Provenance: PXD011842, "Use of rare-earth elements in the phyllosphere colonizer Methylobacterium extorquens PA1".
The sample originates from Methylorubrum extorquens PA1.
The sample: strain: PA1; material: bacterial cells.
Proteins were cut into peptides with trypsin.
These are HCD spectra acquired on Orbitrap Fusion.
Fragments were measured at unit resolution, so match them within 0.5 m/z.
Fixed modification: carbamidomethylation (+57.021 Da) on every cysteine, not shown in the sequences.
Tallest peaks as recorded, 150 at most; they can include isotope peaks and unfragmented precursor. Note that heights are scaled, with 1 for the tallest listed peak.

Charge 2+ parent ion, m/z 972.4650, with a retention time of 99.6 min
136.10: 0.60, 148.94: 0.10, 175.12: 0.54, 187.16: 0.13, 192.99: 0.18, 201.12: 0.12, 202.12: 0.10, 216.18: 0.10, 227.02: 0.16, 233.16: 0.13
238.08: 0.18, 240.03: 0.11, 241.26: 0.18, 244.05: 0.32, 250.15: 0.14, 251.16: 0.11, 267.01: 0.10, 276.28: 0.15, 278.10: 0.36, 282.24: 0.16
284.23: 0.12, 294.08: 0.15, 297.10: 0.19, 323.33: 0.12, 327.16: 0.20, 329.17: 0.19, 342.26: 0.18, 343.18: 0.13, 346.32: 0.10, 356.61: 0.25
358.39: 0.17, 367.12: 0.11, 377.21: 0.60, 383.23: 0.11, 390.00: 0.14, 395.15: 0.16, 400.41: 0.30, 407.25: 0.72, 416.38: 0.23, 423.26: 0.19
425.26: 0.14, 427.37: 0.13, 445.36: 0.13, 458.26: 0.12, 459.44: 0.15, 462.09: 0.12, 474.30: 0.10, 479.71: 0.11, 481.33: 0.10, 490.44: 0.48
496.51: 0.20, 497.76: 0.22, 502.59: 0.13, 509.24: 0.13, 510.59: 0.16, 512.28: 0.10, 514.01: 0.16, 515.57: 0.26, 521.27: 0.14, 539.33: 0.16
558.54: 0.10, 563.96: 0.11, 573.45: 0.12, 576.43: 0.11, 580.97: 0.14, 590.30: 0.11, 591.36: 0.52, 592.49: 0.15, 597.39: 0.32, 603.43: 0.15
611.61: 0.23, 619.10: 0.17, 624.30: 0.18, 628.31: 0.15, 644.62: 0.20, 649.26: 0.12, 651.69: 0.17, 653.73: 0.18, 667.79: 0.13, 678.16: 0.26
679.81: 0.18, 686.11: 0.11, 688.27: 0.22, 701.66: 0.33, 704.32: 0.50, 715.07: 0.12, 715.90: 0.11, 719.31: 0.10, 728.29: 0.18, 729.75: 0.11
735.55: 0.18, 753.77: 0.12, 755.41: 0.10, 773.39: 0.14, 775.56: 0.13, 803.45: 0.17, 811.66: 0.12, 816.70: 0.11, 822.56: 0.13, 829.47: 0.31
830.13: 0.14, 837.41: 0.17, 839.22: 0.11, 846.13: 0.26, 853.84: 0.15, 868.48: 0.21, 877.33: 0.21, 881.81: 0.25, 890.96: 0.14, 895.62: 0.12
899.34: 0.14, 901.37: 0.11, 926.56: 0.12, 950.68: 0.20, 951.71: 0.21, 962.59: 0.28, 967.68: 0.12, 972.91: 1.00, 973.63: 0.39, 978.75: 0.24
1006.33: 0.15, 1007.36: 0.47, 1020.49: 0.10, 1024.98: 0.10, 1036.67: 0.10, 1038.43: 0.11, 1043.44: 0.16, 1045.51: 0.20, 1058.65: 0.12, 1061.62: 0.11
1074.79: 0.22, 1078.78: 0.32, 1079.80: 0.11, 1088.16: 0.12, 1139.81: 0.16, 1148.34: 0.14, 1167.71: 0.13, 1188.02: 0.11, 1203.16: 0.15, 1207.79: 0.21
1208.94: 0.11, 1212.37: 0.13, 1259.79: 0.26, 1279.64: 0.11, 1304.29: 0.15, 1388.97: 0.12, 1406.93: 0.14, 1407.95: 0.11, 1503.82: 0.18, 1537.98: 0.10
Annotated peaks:
* 175.12 = y1 +R
* 377.21 = y3 +SD
* 490.44 = y4 +L
* 591.36 = y5 +T
* 704.32 = y6 +L
* 803.45 = y7 +V
* 950.68 = y8 +F
* 1078.78 = y9 +Q
* 1207.79 = y10 +E
* 1406.93 = y13 +GAA
* 1537.98 = y14 +M
* 278.10 = b2 +YN
* 407.25 = b3 +E
* 521.27 = b4-NH3
* 649.26 = b6-NH3
* 719.31 = b7-H2O
* 250.15 = a2
* 592.49 = y5 M+1
* 1079.80 = y9 M+1
* 1208.94 = y10 M+1
* 1407.95 = y13 M+1
Proposed sequence: YNEMGAAEQFVLTLSDR
ID confidence: high, 99%
Close rivals: none in contention
Mods: none | Calculated monoisotopic mass: 1942.9095 Da | Error: +3.1 ppm | Bond coverage: 12 of 16 | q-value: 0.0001 | From protein: DNA gyrase subunit A (gyrA, A0A1P8QMZ6) | Location: 793-809 | Observed mass: 1942.915 Da